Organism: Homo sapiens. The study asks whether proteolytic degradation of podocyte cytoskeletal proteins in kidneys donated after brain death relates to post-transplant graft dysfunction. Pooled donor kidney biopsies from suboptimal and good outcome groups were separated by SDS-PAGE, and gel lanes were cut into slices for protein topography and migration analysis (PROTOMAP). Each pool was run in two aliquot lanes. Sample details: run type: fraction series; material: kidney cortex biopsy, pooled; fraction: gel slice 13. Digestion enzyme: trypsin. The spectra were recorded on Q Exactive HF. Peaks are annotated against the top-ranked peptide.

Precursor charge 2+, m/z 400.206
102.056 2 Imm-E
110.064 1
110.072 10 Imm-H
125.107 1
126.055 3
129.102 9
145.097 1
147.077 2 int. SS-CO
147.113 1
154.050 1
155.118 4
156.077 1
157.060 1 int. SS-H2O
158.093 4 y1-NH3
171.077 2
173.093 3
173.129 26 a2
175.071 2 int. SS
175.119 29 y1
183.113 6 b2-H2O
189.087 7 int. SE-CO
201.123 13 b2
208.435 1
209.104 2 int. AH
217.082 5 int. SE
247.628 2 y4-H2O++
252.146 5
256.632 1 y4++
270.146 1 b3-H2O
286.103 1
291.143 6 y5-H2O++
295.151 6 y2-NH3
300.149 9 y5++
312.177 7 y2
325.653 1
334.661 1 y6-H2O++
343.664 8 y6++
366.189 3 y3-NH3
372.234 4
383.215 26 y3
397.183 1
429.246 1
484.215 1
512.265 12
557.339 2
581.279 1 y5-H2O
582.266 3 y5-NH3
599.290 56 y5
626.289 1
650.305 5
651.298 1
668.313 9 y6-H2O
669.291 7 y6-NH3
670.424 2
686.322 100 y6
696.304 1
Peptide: ISSEAHR
Confidence: confident
Mods: none; Calculated monoisotopic mass: 798.3984 Da; Bonds covered: 6 of 6; Protein match: Xaa-Pro dipeptidase (PEPD, P12955); Residues: 201-207; Species: Homo sapiens; Order not shown by the fragments: none